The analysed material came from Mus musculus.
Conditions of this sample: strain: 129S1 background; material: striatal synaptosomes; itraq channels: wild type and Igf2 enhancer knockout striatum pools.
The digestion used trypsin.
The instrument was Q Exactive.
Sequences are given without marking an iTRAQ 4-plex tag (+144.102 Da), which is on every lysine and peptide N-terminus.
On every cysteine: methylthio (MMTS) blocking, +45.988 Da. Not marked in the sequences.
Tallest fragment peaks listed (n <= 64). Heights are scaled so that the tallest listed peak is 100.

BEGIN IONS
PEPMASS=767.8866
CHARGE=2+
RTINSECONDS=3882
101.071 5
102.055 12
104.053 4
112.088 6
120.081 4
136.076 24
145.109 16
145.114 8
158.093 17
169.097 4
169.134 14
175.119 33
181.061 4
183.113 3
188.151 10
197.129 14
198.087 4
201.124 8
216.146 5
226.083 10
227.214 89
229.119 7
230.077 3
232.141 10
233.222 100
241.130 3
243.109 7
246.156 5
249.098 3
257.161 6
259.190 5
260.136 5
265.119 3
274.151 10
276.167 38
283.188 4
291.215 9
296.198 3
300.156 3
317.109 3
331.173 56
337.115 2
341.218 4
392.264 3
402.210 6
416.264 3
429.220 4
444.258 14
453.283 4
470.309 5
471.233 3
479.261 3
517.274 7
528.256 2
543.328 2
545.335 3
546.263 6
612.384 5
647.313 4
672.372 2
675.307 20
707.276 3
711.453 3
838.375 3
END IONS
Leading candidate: ADIVENQVMDTR 99%
Error: +0.5 ppm
Matched intensity: 33%
Cleavages seen: 7 of 11
Protein: Glutathione S-transferase Mu 1 (Gstm1, P10649)
Residues: 97-108
Organism: Mus musculus
Measured neutral mass: 1533.759 Da
Assignments:
m/z 101.071: Q immonium
m/z 102.055: E immonium
m/z 104.053: M immonium
m/z 112.088: R-NH3 immonium
m/z 145.109: whole tag
m/z 158.093: y1-NH3
m/z 175.119: y1
m/z 188.151: a1
m/z 216.146: b1
m/z 276.167: y2
m/z 331.173: b2
m/z 416.264: a3
m/z 444.258: b3
m/z 543.328: b4
m/z 546.263: y9++
m/z 672.372: b5